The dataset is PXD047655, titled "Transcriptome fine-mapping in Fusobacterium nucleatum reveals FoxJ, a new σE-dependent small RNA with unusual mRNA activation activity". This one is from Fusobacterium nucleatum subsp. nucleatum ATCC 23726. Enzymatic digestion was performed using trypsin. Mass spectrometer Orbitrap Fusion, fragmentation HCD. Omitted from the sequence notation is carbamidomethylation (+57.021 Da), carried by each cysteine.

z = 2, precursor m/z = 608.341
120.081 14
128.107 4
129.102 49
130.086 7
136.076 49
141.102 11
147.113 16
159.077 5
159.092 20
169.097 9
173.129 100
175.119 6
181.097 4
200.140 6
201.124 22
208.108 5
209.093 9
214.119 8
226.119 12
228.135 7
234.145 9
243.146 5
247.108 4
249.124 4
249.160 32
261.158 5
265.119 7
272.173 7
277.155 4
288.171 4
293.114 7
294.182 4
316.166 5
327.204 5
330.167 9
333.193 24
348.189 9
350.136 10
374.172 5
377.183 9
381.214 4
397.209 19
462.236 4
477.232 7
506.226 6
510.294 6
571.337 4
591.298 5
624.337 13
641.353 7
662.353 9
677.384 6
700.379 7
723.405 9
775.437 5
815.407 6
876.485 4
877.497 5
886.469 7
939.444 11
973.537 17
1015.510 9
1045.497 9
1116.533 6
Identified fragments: 147.113: y1 +K, 333.193: y2 +W, 462.236: y3 +E, 662.353: y5 +SL, 775.437: y6 +I, 876.485: y7 +T, 973.537: y8 +P, 243.146: b2 +KN, 129.102: y1-H2O, 130.086: y1-NH3, 316.166: y2-NH3, 226.119: b2-NH3, 624.337: b6-NH3, 330.167: internal-SLE, 641.353: internal-PTISLE, 159.092: imm(W)
Proposed peptide: KNPTISLEWK
Estimated confidence: 0.99
Mods: none; Molecular formula: C56H90N14O16; Cleavages seen: 7 of 9; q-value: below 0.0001; Protein's organism: Fusobacterium nucleatum; Observed mass: 1214.667 Da